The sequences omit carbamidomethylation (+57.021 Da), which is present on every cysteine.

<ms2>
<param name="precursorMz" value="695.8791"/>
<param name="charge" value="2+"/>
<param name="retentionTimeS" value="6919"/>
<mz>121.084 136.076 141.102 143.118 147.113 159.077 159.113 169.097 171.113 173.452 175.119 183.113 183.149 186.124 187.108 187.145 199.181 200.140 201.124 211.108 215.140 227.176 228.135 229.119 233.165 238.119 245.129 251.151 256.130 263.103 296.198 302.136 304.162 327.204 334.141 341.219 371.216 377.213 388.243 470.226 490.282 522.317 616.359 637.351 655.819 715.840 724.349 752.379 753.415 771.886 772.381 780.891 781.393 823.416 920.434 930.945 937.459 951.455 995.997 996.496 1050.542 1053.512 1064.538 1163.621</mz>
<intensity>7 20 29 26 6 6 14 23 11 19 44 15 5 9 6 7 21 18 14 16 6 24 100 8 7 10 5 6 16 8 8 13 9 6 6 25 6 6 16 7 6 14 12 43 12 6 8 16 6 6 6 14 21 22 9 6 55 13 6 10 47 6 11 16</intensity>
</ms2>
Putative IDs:
#1 LNILNADFLAMR (50%)
#2 INILNADFLAMR (50%)
Precursor neutral mass: 1389.744 Da
Matched peaks (first sequence): 175.119 -> y1 | 199.181 -> internal IL-28 | 200.140 -> a2 | 211.108 -> b2-17 | 227.176 -> internal IL | 228.135 -> b2 | 263.103 -> internal DF | 334.141 -> internal ADF | 341.219 -> b3 | 490.282 -> y4 | 637.351 -> y5 | 752.379 -> y6 | 823.416 -> y7 | 920.434 -> y8-17 | 937.459 -> y8 | 1050.542 -> y9 | 1163.621 -> y10

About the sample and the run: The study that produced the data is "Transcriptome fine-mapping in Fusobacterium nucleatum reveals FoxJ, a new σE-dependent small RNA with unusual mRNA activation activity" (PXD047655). The biological material was derived from Fusobacterium nucleatum subsp. nucleatum ATCC 23726. The enzyme used for digestion was trypsin. Mass spectrometer Orbitrap Fusion, fragmentation HCD.